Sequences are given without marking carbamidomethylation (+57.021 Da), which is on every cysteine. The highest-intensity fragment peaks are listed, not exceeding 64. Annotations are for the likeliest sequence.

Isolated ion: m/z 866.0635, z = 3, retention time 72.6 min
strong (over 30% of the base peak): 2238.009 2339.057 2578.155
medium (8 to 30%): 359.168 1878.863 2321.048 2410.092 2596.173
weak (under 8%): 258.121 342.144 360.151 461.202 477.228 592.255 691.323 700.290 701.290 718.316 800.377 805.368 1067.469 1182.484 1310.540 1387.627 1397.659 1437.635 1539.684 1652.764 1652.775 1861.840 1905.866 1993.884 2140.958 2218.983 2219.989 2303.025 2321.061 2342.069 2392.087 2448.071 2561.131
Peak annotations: 477.228 is y4, 592.255 is y5 +D, 691.323 is y6 +V, 805.368 is y7 +N, 1067.469 is y9 +DF, 1182.484 is y10 +D, 1310.540 is y11 +Q, 1539.684 is y13 +TK, 1652.775 is y14 +L, 1878.863 is y16 +PE, 1993.884 is y17 +D, 2140.958 is y18 +F, 2238.009 is y19 +P, 2339.057 is y20 +T, 2410.092 is y21 +A, 258.121 is b2 +WA, 359.168 is b3 +T, 718.316 is b6 +PFD, 1905.866 is b16, 1861.840 is y16-NH3, 2219.989 is y19-H2O, 2321.061 is y20-H2O, 2392.087 is y21-H2O, 1397.659 is b12-NH3, 2596.173 is prec, 360.151 is internal PFD, 461.202 is internal TPFD
Proposed peptide: WATPFDPELTKQDDFNVDDNTK (prob. 99%)
PTMs: none | Calculated monoisotopic mass: 2595.1765 Da | Mass error: -3.0 ppm | Share of listed intensity explained: 73% | Cleavages seen: 15 of 21 | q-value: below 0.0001 | Observed mass: 2595.169 Da | Stretches of unproven order: P7-E8, T10-K11, D14-F15, D19-K22

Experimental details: Proteolytic enzyme: trypsin. MS/MS acquired on timsTOF Pro.